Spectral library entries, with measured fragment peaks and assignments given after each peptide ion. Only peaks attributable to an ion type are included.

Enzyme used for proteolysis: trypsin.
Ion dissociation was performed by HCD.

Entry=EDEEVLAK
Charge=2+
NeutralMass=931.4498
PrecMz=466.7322
n	Ion m/z	Height	label
1	84.044	18	imm(E-H2O)
2	84.080	31	imm(K-NH3)
3	86.096	24	imm(L/I)
4	102.054	45	a1
5	129.102	74	y1-H2O
6	130.086	27	y1-NH3
7	147.112	71	y1
8	200.139	13	y2-H2O
9	201.123	15	y2-NH3
10	217.082	14	a2
11	218.149	100	y2
12	227.066	48	b2-H2O
13	229.118	7	int EV
14	241.081	30	int EE-H2O
15	245.076	18	b2
16	259.092	26	int EE
17	331.234	91	y3
18	340.151	12	int EEV-H2O
19	356.109	31	b3-H2O
20	358.161	10	int EEV
21	430.302	44	y4
22	485.150	38	b4-H2O
23	541.335	12	y5-H2O
24	559.344	47	y5
25	670.372	23	y6-H2O
26	688.386	25	y6
27	803.420	31	y7
Match confidence: 0.99

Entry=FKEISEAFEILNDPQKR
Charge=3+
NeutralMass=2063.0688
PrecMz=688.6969
n	Ion m/z	Height	label
1	120.080	47	imm(F)
2	175.118	23	y1
3	264.666	23	y4^2+
4	276.170	41	b2
5	288.118	18	int SEA
6	390.201	15	int FEI
7	405.214	36	b3
8	431.267	19	y3
9	528.326	100	y4
10	639.676	22	y16^3+
11	643.346	39	y5
12	757.396	60	y6
13	773.898	58	y13^2+
14	830.439	38	y14^2+
15	870.479	64	y7
16	885.956	18	y15-H2O^2+
17	886.452	23	y15-NH3^2+
18	894.960	90	y15^2+
19	983.565	32	y8
20	1081.518	36	b9
21	1112.609	30	y9
Match confidence: 0.99